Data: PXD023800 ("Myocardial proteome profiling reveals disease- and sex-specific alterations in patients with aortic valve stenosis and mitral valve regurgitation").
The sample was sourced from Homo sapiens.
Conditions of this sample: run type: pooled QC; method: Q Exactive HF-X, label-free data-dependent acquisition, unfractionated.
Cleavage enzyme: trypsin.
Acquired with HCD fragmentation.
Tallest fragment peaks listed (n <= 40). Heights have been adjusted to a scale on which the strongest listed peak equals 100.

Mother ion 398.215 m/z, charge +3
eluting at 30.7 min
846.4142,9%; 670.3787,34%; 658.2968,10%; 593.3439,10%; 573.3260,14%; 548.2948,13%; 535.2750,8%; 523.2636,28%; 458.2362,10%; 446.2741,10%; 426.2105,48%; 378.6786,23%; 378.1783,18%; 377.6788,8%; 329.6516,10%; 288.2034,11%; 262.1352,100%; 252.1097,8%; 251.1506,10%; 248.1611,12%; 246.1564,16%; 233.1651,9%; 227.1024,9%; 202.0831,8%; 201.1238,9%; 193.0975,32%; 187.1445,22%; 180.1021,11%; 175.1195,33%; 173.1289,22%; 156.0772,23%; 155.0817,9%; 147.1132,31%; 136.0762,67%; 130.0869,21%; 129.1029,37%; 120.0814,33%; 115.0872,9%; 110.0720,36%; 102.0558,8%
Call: PGRPDPPEVTK
Estimated confidence: confident, 99%
Also possible: n/a
Modified residues: none
Elemental formula: C52H85N15O17
Theoretical neutral mass: 1191.6248 Da
Share of listed intensity explained: 44%
Measured neutral mass: 1191.623 Da
Order not shown by the fragments: R3-D5, P7-E8
What each peak is: 102.0558 -> immonium E; 129.1029 -> y1-H2O; 130.0869 -> y1-NH3; 147.1132 -> y1; 155.0817 -> b2; 248.1611 -> y2; 262.1352 -> b5^2+; 426.2105 -> int(GRPD); 523.2636 -> b5; 548.2948 -> y10^2+; 573.3260 -> y5; 670.3787 -> y6; 846.4142 -> b8